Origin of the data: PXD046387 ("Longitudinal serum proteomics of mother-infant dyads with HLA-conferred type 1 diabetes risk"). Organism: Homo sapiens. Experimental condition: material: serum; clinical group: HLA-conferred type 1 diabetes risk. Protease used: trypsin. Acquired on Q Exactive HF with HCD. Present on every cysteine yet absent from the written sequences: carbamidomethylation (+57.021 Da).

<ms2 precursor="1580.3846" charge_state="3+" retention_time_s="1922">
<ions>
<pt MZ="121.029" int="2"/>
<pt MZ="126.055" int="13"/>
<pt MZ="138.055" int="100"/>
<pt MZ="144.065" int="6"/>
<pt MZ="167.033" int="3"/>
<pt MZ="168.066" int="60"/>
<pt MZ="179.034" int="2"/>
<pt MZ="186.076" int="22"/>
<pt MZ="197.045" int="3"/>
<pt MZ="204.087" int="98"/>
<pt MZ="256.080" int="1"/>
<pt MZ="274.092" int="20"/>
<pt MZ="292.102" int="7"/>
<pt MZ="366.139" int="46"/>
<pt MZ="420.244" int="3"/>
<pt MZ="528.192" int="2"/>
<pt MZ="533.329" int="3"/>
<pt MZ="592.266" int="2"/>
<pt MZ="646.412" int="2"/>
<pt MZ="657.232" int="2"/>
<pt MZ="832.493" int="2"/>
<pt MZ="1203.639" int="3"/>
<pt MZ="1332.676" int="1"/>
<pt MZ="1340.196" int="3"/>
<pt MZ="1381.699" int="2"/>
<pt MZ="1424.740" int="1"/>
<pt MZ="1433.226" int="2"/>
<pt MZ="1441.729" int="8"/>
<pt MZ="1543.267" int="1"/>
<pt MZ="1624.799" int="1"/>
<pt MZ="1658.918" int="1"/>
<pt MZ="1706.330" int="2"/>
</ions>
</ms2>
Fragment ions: y4 420.24 | y5 +L 533.33 | y6 +L 646.41 | y7 +W 832.49 | y10 +NEQ 1203.64 | y15 1658.92 | b5 592.27 | ox HexNAc fragment 138.06 | ox HexNAc fragment 144.07 | ox HexNAc-2H2O 168.07 | ox HexNAc-H2O 186.08 | ox HexNAc 204.09 | ox NeuAc-H2O 274.09 | ox NeuAc 292.10 | ox HexHexNAc 366.14 | ox Hex2HexNAc 528.19 | ox HexHexNAcNeuAc 657.23 | Y0(2+) 1340.20 | Y1(2+) 1441.73 | Y2(2+) 1543.27
What it could be: {"MVSHHNLTTGATLINEQWLLTTAK, glycosylated (about 2060 Da of glycan, composition uncertain)": 0.90}